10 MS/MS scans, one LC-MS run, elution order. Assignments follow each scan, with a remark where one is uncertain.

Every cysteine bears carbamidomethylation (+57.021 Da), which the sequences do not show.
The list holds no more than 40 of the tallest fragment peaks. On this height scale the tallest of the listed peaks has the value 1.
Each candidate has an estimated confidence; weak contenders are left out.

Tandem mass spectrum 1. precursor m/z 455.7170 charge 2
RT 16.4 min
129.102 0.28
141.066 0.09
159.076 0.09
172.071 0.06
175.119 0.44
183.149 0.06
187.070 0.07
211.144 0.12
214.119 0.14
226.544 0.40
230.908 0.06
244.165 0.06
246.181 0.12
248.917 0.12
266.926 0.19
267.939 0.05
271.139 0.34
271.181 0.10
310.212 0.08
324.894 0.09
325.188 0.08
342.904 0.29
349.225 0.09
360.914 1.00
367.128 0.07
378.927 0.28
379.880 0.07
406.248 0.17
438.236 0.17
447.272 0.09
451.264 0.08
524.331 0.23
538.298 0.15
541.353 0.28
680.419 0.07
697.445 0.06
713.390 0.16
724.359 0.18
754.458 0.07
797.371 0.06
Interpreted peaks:
175.119,y(1) +R
538.298,y(4) +TYV
724.359,y(6) +GE
187.070,b(2) +AD
159.076,a(2)
Candidate: ADGETYVR
How sure: 0.90
Other candidates: none found

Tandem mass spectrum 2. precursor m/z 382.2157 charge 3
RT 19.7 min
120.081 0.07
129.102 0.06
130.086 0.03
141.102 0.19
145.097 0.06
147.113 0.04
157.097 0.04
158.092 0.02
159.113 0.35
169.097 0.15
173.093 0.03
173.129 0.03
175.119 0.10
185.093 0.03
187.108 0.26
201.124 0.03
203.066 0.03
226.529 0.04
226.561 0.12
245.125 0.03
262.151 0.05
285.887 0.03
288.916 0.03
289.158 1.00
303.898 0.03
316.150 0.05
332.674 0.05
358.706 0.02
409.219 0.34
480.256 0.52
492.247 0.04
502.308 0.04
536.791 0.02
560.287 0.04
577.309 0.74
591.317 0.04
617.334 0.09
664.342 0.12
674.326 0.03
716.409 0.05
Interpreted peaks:
147.113,y(1) +K
502.308,y(4) +AQR
617.334,y(5) +D
716.409,y(6) +V
358.706,y(6)++
201.124,b(2) +IS
316.150,b(3) +D
129.102,y(1)-H2O
130.086,y(1)-NH3
173.129,a(2)
Candidate: ISDLVDAQRK
How sure: 0.90
Other candidates: none found

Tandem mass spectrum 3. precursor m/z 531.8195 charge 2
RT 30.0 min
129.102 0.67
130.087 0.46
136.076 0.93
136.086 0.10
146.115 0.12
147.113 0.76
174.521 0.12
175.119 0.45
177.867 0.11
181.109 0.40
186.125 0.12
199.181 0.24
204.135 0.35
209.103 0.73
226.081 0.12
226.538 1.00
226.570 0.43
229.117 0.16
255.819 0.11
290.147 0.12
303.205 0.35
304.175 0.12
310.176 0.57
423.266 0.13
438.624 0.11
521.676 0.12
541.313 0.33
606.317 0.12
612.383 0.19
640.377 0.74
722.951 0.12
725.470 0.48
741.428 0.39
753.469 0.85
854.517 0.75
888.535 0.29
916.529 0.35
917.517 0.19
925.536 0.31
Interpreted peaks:
147.113,y(1) +K
310.176,y(2) +Y
423.266,y(3) +L
541.313,b(5)
640.377,b(6) +V
753.469,b(7) +L
916.529,b(8) +Y
129.102,y(1)-H2O
130.087,y(1)-NH3
888.535,y(8)-H2O
612.383,a(6)
725.470,a(7)
136.076,imm(Y)
Candidate: RGVEVVLYK
How sure: 0.95
Other candidates: none found

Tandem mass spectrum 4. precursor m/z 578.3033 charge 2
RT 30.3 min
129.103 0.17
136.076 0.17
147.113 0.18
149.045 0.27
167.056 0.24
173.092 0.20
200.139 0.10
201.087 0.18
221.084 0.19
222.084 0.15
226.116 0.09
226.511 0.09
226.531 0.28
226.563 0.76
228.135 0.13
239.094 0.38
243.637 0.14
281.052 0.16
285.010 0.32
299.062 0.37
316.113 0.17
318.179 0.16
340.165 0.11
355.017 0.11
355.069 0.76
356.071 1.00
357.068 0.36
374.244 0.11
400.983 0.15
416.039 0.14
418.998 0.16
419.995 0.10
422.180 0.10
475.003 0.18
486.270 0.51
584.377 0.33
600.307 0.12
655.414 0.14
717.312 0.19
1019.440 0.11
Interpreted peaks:
147.113,y(1) +K
374.244,y(3) +NI
584.377,y(5) +PI
655.414,y(6) +A
201.087,b(2) +AE
316.113,b(3) +D
129.103,y(1)-H2O
173.092,a(2)
Candidate: AEDANAPINIK
How sure: 0.90
Other candidates: none found
Likely also present: TTYHDVTSNLNPAGNK (3+, m/z 577.95): y(3) 318.179, y(5) 486.270, y(6) 600.307, b(9) 1019.440

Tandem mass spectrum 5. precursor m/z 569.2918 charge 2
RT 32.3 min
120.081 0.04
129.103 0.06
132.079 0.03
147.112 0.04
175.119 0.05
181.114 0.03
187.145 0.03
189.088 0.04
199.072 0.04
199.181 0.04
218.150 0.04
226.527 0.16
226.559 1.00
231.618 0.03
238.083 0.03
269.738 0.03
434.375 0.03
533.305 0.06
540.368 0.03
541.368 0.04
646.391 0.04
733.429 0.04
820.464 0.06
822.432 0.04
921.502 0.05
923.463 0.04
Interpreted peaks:
175.119,y(1) +R
533.305,y(5)
646.391,y(6) +L
733.429,y(7) +S
820.464,y(8) +S
921.502,y(9) +T
199.072,b(2)-H2O
189.088,a(2)
Candidate: DTTSSLALSSR
How sure: 0.99
Other candidates: none found

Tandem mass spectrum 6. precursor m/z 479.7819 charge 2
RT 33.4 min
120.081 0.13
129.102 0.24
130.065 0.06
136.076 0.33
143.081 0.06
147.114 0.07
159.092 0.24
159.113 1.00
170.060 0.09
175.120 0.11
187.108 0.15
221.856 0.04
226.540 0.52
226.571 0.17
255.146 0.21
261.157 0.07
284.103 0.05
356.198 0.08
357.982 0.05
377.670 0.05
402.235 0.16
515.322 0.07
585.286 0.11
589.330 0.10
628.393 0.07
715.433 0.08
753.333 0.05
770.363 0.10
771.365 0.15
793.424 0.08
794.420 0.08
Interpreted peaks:
147.114,y(1) +K
402.235,y(4) +PSA
515.322,y(5) +L
628.393,y(6) +L
715.433,y(7) +S
143.081,b(2) +AA
129.102,y(1)-H2O
Candidate: AATSLLPSAK
How sure: 0.90
Other candidates: none found

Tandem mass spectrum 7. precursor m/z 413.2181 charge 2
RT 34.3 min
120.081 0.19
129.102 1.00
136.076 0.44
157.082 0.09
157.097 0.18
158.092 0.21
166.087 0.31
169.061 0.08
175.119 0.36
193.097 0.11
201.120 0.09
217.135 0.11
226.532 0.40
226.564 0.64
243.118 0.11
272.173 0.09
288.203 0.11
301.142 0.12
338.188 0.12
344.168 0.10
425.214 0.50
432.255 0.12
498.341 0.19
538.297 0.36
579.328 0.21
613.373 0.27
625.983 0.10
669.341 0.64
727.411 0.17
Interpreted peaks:
175.119,y(1) +R
425.214,y(3) +SY
538.297,y(4) +L
669.341,y(5) +M
157.097,b(2) +GV
158.092,y(1)-NH3
129.102,a(2)
136.076,imm(Y)
Candidate: GVMLSYR
How sure: 0.99
Other candidates: none found

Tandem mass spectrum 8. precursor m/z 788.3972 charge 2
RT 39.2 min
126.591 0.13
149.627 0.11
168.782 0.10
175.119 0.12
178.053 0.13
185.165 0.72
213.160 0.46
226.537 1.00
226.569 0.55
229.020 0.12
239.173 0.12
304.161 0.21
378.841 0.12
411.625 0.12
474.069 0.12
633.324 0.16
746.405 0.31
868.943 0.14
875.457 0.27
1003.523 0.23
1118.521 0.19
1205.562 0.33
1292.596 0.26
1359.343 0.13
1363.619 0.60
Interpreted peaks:
175.119,y(1) +R
304.161,y(2) +E
633.324,y(5) +TVE
746.405,y(6) +L
875.457,y(7) +E
1118.521,y(9) +DQ
1205.562,y(10) +S
1292.596,y(11) +S
1363.619,y(12) +A
213.160,b(2) +LV
185.165,a(2)
Candidate: LVASSDQELTVEER
How sure: 0.99
Other candidates: none found

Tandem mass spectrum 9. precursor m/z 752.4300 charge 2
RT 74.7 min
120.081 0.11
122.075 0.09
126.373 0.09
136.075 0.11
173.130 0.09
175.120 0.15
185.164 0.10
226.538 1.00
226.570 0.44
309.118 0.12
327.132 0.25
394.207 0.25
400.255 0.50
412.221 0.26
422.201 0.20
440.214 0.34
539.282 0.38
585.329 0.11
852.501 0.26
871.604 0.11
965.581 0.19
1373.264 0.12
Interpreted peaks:
400.255,y(4)
585.329,y(6) +NA
852.501,y(9) +VPA
965.581,y(10) +I
327.132,b(3) +(-17.03)-QQS
440.214,b(4) +I
539.282,b(5) +V
309.118,b(3)-H2O
422.201,b(4)-H2O
412.221,a(4)
Candidate: (-17.03)-QQSIVIVPANAPGVK
How sure: 0.90
Other candidates: none found

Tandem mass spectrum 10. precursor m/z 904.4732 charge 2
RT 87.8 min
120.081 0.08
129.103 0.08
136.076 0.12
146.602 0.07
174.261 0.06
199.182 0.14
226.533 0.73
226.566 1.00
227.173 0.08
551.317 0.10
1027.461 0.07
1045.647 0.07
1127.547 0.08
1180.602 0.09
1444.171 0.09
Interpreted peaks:
551.317,y(4)
1180.602,y(9)
227.173,b(2) +IL
129.103,y(1)-H2O
199.182,a(2)
136.076,imm(Y)
Candidate: ILSQWSDQLWYLQK
How sure: 0.60
Other candidates: something else, probability 0.40

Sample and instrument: This sample is of Fomitopsis pinicola origin. Enzyme: trypsin. The mass spectrometer used for acquisition was Orbitrap Exploris 480.